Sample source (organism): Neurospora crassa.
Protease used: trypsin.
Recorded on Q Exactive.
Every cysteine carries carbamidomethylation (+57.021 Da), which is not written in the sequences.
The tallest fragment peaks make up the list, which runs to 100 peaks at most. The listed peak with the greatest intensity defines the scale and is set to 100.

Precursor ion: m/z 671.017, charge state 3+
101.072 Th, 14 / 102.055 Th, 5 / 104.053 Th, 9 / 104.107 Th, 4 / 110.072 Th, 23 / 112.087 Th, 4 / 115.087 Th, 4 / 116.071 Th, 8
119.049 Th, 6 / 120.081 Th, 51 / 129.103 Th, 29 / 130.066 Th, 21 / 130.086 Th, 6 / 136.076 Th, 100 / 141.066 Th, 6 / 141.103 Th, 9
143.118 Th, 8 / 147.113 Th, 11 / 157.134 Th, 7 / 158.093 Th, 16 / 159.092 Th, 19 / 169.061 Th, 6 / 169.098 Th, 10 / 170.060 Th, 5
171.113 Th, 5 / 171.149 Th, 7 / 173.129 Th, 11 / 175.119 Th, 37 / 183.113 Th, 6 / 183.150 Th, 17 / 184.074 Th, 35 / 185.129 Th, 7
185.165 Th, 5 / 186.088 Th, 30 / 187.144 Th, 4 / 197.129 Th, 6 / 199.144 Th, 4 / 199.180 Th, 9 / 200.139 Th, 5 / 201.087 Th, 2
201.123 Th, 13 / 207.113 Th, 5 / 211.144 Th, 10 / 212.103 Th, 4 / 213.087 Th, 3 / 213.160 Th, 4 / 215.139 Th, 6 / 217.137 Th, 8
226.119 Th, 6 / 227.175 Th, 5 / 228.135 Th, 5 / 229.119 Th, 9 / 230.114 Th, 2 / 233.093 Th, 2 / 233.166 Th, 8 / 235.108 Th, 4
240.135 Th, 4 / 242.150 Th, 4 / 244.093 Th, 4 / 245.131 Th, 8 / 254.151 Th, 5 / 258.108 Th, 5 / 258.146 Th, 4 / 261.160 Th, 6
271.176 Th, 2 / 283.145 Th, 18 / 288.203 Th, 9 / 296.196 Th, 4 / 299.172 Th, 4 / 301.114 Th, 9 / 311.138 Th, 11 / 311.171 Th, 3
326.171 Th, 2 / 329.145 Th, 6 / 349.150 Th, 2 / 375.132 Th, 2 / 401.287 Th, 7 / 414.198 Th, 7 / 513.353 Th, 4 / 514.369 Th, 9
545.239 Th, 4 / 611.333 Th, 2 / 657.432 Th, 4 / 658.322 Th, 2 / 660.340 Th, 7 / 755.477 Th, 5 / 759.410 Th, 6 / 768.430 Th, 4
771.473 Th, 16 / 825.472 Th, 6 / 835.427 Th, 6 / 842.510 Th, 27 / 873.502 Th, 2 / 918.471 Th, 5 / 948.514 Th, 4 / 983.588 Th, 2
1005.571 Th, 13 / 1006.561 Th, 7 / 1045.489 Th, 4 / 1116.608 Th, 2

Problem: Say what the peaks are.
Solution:
y1 +R	175.119
y2 +L	288.203
y3 +L	401.287
y4 +L	514.369
y5 +E[+14.0157]	657.432
y6 +N	771.473
y7 +A	842.510
y8 +Y	1005.571
b2 +NA	186.088
b3 +D	301.114
b4 +L	414.198
b5 +M	545.239
b6 +L	658.322
y2-NH3	271.176
b2-NH3	169.061
a2	158.093
int(LAN)	299.172
int(ANE[+14.0157])	329.145
int(ANY)	349.150
immonium M	104.053
immonium R-NH3	112.087
immonium Y	136.076

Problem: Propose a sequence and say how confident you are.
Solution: NADLMLANYYANE[+14.0157]LLLR - 90%

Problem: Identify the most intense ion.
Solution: m/z 136.076 is immonium Y: the immonium ion of tyrosine.